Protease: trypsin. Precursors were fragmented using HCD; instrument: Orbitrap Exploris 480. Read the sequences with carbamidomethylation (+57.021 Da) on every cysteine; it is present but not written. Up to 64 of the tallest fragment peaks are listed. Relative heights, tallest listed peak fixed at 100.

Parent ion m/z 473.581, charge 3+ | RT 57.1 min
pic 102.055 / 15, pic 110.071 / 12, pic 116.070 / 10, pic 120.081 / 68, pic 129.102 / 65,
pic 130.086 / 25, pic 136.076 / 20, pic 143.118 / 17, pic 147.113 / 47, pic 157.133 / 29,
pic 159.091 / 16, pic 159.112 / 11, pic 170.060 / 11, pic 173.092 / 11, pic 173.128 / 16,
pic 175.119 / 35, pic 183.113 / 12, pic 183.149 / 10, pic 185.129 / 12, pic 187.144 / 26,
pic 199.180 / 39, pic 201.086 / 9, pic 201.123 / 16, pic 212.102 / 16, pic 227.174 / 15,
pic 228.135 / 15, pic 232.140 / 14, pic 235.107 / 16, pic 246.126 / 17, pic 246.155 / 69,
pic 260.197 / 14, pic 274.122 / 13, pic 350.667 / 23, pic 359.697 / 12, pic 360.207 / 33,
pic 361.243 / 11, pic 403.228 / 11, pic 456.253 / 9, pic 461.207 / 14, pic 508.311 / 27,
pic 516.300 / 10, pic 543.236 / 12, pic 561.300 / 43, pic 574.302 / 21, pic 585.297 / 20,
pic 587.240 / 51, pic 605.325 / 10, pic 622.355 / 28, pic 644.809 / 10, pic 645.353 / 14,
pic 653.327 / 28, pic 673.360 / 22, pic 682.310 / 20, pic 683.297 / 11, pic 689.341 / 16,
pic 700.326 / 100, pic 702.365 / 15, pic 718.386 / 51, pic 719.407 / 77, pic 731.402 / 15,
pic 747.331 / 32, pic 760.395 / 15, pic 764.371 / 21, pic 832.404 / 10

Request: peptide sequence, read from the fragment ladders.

Neutral precursor mass: 1417.721 Da, from m/z 473.581 at charge 3+.

The y series is read from the C-terminus and starts from water plus a proton (19.018):
y1 147.113: +128.095 = K
y2 260.197: +113.084 = L/I
y3 361.243: +101.046 = T
y4 508.311: +147.068 = F
y5 622.355: +114.044 = N
y6 719.407: +97.052 = P
From the last y ion up to MH+: 699.32 = a gap of unknown composition

Here is the b series, read from the N-terminus and starting from a proton (1.007):
b(n) 456.253: +455.246 = a gap of unknown composition
b(n) 585.297: +129.044 = E
b(n) 700.326: +115.029 = D

Result: <455.246>EDPNFTLK, incomplete where a mass is shown. Each L may be isoleucine.

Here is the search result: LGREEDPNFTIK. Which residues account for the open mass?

LGRE weighs 455.249, for the gap of 455.246.
The peptide's calculated mass is 1417.720 Da.

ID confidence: 0.99
Interpreted peaks: 102.055 -> imm(E), 120.081 -> imm(F), 129.102 -> y1-H2O, 130.086 -> y1-NH3, 143.118 -> a2, 147.113 -> y1, 260.197 -> y2, 350.667 -> b6++, 360.207 -> y6++, 361.243 -> y3, 456.253 -> b4, 508.311 -> y4, 585.297 -> b5, 605.325 -> y5-NH3, 622.355 -> y5, 644.809 -> y11-NH3++, 653.327 -> y11++, 682.310 -> b6-H2O, 683.297 -> b6-NH3, 700.326 -> b6, 719.407 -> y6